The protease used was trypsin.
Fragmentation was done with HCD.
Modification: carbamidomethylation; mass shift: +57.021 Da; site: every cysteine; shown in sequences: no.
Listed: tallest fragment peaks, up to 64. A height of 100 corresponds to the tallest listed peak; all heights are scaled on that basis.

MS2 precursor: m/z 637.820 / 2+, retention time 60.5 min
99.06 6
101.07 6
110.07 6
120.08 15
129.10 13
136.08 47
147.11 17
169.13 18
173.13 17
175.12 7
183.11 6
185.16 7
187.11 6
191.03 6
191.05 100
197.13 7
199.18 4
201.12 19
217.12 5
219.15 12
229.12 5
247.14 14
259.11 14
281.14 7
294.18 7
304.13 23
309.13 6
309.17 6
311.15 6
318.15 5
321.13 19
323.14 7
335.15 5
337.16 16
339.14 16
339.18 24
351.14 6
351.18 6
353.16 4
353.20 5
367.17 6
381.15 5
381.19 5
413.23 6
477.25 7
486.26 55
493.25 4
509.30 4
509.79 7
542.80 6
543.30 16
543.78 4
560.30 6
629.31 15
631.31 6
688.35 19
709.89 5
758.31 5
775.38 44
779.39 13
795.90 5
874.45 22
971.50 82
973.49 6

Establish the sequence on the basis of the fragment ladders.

Charge 2+ and m/z 637.820 put the neutral mass of the precursor at 1273.625 Da.

Take water plus a proton (19.018) as the start and read the y series from the C-terminus:
y1 175.12: +156.10 = R
y3 413.23: +238.11 = a mass that would fit H + T
y4 560.30: +147.07 = F
y 688.35: +128.05 = a mass that would fit Q, or A + G
y 775.38: +87.03 = S
y 874.45: +99.07 = V
y 971.50: +97.05 = P
End of the y ladder to MH+: 303.13 = a mass that would fit M(+15.99) + R

Reading the b ions from the N-terminus, with a proton (1.007) as the start:
b1 191.05: +190.04 = M(+15.99) with the terminal +43.01
b2 304.13: +113.08 = L/I

Result: [+43.0058]-M[+15.9949]LPVS{128.05}F{238.11}R, incomplete where a mass is shown. I and L are not distinguished.

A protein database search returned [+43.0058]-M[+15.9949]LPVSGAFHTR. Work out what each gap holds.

128.05 Da is GA, whose residues add up to 128.059.
238.11 Da is HT, whose residues add up to 238.107.
Peptide mass: 1273.624 Da (calculated).

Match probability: 99%
Labelled peaks: imm. H 110.07; imm. F 120.08; PV-CO internal 169.13; y1 175.12; VS internal 187.11; b1 191.05; PV internal 197.13; b2 304.13; y3 413.23; y9-H2O++ 477.25; y9++ 486.26; y10++ 542.80; y4 560.30; prec-NH3++ 629.31; y6 688.35; y7 775.38; y8 874.45; y9 971.50